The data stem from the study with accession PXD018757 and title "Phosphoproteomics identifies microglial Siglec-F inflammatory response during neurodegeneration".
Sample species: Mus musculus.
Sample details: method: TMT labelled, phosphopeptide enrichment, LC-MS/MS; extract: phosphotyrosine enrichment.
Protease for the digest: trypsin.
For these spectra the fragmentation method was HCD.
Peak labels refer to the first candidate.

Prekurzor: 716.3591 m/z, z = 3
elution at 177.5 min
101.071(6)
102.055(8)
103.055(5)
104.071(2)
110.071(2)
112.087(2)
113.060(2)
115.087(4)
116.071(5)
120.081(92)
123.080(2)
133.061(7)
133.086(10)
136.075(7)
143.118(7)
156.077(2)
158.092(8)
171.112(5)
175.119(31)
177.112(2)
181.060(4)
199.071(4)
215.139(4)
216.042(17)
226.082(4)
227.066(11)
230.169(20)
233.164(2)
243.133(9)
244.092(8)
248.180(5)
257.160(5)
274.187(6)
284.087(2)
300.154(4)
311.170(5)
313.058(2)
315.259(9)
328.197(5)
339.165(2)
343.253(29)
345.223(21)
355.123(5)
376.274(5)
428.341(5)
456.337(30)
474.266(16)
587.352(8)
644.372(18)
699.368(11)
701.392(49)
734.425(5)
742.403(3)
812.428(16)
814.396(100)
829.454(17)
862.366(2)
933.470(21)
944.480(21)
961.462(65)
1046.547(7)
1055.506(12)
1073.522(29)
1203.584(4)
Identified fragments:
mz,ion
814.396,b4
120.081,immonium F
961.462,b5
701.392,y7
175.119,y1
456.337,b2
1073.522,y10
343.253,b1
933.470,a5
345.223,y3
944.480,y9
230.169,intact tag
644.372,y6
829.454,y8
216.042,immonium Y(ph)
474.266,y4
812.428,y8-NH3
1055.506,y10-H2O
699.368,b3
315.259,a1
243.133,IE internal
244.092,DQ internal
102.055,immonium E
158.092,y1-NH3
587.352,y5
136.075,immonium Y
143.118,GL-CO internal
274.187,y2
101.071,immonium Q
257.160,y2-NH3
328.197,y3-NH3
428.341,a2
171.112,GL internal
215.139,IE-CO internal
300.154,GLE internal
1203.584,b7
112.087,immonium R-NH3
Interpretation: (+229.16)-LIY(+79.97)DFIEDQGGLEAVR
Confidence: near certain, 99%
Modified residues: a TMT 6/10/11-plex tag on the N-terminus and phosphorylation on Y3
Molecular formula: C91[13C]4H149N21[15N]O32P
Calculated mass: 2146.0550 Da
Share of listed intensity explained: 87%
Cleavages seen: 15 of 15
Precursor neutral mass: 2146.055 Da